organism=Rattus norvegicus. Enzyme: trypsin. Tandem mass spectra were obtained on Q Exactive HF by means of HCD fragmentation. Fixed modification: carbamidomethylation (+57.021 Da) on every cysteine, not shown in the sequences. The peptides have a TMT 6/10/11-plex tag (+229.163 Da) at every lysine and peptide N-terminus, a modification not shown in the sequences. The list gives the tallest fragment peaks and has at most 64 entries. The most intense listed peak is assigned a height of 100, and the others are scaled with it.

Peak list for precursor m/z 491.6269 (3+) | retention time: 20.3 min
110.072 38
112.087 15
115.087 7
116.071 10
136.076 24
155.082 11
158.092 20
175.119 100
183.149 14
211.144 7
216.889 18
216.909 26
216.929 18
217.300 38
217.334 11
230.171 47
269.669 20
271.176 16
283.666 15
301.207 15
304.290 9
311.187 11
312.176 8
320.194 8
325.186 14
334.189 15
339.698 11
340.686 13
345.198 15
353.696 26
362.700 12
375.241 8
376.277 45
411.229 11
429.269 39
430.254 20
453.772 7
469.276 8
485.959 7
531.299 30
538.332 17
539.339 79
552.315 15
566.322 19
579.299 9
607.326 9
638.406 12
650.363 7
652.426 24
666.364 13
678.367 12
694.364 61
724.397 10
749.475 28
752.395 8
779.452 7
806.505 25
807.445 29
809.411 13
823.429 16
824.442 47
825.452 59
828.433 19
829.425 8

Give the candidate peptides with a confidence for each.
AAGHTGPLYK (0.99)

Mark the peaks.
y1 +K at 376.277, y2 +Y at 539.339, y3 +L at 652.426, y4 +P at 749.475, y4^2 at 375.241, y5 +G at 806.505, b1 +A at 301.207, b3 +AG at 429.269, b4 +H at 566.322, b4^2 at 283.666, b5^2 +T at 334.189, b6 +G at 724.397, b6^2 at 362.700, b7^2 +P at 411.229, b5-H2O^2 at 325.186, b6-H2O^2 at 353.696, a4 at 538.332, prec-NH3^3 at 485.959, imm(H) at 110.072, imm(Y) at 136.076, intact tag at 230.171

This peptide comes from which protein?
Angiotensin-converting enzyme (Ace, P47820), residues 1151 to 1160.

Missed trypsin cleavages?
Missed cleavages: none.